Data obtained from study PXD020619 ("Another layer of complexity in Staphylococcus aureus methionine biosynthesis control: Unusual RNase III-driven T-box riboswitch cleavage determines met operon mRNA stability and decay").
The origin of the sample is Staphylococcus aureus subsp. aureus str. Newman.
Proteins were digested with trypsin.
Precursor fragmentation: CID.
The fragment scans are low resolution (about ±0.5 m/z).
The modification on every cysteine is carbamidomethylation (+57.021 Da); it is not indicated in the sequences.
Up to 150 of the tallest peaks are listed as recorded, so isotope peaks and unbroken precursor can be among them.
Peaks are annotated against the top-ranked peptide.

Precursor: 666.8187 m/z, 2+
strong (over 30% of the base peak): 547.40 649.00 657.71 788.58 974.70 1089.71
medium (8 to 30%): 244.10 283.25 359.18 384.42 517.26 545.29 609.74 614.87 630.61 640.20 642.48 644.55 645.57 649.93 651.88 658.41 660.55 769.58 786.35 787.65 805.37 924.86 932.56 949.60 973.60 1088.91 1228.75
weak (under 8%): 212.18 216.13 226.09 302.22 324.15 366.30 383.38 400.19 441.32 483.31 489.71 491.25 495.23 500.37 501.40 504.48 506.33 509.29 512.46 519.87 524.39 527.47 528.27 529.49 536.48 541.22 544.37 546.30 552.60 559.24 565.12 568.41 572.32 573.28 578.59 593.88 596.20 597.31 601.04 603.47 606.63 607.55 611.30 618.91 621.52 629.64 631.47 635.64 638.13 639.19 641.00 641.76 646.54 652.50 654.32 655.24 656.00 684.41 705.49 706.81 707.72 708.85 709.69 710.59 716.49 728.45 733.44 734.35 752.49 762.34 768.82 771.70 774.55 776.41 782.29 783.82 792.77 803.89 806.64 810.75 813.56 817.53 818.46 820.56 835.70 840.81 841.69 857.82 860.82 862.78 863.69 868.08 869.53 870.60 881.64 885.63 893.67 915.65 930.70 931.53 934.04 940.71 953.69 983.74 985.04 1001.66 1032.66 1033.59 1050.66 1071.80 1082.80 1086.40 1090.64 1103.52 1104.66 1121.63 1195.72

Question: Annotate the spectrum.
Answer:
* 212.18 = y2
* 244.10 = b2
* 283.25 = y3
* 359.18 = b3
* 384.42 = y4
* 517.26 = a4
* 545.29 = b4
* 546.30 = b4+i
* 547.40 = y5
* 642.48 = y6-H2O
* 657.71 = precursor-H2O^2
* 660.55 = y6
* 769.58 = b6-NH3
* 786.35 = b6
* 788.58 = y7
* 931.53 = b7-H2O
* 932.56 = b7-NH3
* 949.60 = b7
* 974.70 = y8
* 1033.59 = b8-NH3
* 1050.66 = b8
* 1089.71 = y9
* 1090.64 = y9+i
* 1121.63 = b9

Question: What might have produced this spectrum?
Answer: NEDWQLYTAGK(+8)
Confidence: 99%